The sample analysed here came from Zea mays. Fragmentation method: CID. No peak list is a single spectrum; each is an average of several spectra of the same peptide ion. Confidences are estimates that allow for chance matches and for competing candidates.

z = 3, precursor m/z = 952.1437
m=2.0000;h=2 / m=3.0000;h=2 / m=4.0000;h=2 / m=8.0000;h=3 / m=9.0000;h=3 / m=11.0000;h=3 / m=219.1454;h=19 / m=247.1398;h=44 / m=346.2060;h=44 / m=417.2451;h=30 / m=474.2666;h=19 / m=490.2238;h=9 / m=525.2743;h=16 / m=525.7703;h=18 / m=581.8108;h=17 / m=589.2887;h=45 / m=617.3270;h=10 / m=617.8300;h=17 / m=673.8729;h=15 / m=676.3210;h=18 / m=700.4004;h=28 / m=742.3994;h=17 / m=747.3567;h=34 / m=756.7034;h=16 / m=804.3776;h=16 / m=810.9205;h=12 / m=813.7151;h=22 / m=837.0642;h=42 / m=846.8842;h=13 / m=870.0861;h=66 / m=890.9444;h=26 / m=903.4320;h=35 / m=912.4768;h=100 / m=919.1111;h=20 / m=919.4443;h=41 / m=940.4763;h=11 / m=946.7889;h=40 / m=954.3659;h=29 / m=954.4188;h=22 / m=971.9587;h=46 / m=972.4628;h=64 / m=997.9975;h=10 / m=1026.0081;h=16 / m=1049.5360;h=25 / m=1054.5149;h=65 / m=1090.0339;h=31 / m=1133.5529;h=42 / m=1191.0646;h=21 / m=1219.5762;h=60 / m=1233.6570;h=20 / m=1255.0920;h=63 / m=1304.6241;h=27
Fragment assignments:
700.40	y6+
912.48	y8+ +PD
1049.54	y9+ +H
525.27	y9++
581.81	y10++ +I
1233.66	y11+ +A
617.33	y11++
673.87	y12++ +L
742.40	y13++ +H
810.92	y14++ +H
890.94	y15++ +C[Carbamidomethyl]
940.48	y16++ +V
1026.01	y18++ +GN
1054.51	y19++ +G
1090.03	y20++ +A
1133.55	y21++ +S
1191.06	y22++ +D
1219.58	y23++ +G
1255.09	y24++ +A
837.06	y24+++
1304.62	y25++ +V
870.09	y25+++
919.11	y26+++ +F
247.14	b2+ +VF
346.21	b3+ +V
417.25	b4+ +A
474.27	b5+ +G
589.29	b6+ +D
676.32	b7+ +S
747.36	b8+ +A
804.38	b9+ +G
846.88	b17++
903.43	b18++ +I
971.96	b19++ +H
219.15	a2+
525.77	y9++ isotope
919.44	y26+++ isotope
972.46	b19++ isotope
Rank 1: VFVAGDSAGGNVC[Carbamidomethyl]HHLAIHPDVVQAQR
Posterior probability: 99%
Other candidates: n/a
Modified residues: carbamidomethylation on C13
Calculated monoisotopic mass: 2853.4093 Da
Cleavages seen: 19 of 26
Order not shown by the fragments: G10-N11, P20-D21, V22-R27